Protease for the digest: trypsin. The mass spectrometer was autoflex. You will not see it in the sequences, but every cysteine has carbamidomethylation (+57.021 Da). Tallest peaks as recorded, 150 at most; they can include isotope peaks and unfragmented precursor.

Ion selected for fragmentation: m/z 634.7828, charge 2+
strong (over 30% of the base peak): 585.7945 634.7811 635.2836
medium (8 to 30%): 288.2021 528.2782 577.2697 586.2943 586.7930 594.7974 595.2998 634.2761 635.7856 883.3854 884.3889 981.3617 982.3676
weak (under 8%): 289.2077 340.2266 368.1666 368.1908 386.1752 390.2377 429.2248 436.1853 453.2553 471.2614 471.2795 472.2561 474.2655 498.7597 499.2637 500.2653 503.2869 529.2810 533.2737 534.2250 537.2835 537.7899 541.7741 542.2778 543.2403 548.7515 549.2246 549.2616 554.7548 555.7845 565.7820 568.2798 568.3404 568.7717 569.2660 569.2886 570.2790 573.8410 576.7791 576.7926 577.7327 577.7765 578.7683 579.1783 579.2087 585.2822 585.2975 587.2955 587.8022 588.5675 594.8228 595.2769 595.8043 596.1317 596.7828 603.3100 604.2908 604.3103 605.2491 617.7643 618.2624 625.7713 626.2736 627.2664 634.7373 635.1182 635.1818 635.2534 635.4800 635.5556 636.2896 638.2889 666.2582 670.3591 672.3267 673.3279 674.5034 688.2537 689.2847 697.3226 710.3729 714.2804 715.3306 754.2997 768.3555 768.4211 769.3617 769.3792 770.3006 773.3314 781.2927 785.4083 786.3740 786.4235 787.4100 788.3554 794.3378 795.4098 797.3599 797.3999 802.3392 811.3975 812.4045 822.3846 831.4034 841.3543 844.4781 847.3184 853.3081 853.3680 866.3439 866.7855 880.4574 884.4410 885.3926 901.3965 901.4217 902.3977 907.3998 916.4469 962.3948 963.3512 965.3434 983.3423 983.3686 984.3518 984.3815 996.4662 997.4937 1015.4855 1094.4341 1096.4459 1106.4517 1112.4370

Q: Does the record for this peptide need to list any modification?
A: Yes, it carries phosphorylation on S6.

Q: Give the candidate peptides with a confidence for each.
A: DGGRLS(+79.97)EADIR, 0.99

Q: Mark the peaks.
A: 288.20 -> y2, 474.27 -> y4, 603.31 -> y5, 770.30 -> y6, 883.39 -> y7, 548.75 -> y9²⁺, 577.27 -> y10²⁺, 386.18 -> b4, 666.26 -> b6, 866.34 -> b8, 981.36 -> b9, 1094.43 -> b10, 585.30 -> y5-H2O, 672.33 -> y6-H3PO4, 785.41 -> y7-H3PO4, 471.26 -> y8-H3PO4²⁺, 528.28 -> y10-H3PO4²⁺, 368.17 -> b4-H2O, 568.28 -> b6-H3PO4, 697.32 -> b7-H3PO4, 768.36 -> b8-H3PO4, 963.35 -> b9-H2O, 996.47 -> b10-H3PO4, 585.79 -> prec-H3PO4²⁺, 625.77 -> prec-H2O²⁺, 626.27 -> prec-NH3²⁺, 634.78 -> prec²⁺, 289.21 -> y2 M+1, 577.78 -> y10²⁺ M+1, 586.29 -> prec-H3PO4²⁺ M+1, 586.79 -> prec-H3PO4²⁺ M+2, 587.30 -> prec-H3PO4²⁺ M+3, 673.33 -> y6-H3PO4 M+1, 769.36 -> b8-H3PO4 M+1, 884.39 -> y7 M+1, 885.39 -> y7 M+2, 982.37 -> b9 M+1, 983.37 -> b9 M+2

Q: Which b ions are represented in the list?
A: b4, b6, b8, b9 and b10.

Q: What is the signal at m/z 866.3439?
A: The signal at m/z 866.3439 corresponds to b8, namely the first 8 residues (DGGRLSEA), charge 1+.